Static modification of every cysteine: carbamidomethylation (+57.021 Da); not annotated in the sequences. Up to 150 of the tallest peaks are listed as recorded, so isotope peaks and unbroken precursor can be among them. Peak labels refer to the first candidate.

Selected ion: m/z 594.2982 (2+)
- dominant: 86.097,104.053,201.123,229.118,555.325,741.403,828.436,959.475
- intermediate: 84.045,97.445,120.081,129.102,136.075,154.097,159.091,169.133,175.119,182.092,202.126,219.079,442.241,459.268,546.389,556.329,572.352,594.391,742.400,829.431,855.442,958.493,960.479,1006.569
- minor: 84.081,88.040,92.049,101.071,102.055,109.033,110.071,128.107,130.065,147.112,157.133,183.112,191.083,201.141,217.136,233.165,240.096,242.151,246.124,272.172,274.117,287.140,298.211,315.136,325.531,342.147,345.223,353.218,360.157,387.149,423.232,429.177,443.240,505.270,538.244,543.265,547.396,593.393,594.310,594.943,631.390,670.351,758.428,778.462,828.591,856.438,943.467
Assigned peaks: no assignments
Sequences that fit: no confident match

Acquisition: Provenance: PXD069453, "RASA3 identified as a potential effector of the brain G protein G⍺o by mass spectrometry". Organism: Mus musculus. Whole brain lysate pretreated with GDP or GTPγS; anti-Gαo or control IgG crosslinked-bead IP; short SDS-PAGE gel plug, in-gel trypsin digestion; nanoACQUITY UPLC C18, Q Exactive Plus DDA HCD. The sample: material: whole brain lysate immunoprecipitate; treatment: anti-Gαo IP, GDP; dose: 100 µM nucleotide; extract: gel plug in-gel tryptic digest. The digesting enzyme was trypsin. The mass spectrometer used was Q Exactive Plus, with HCD as the fragmentation method.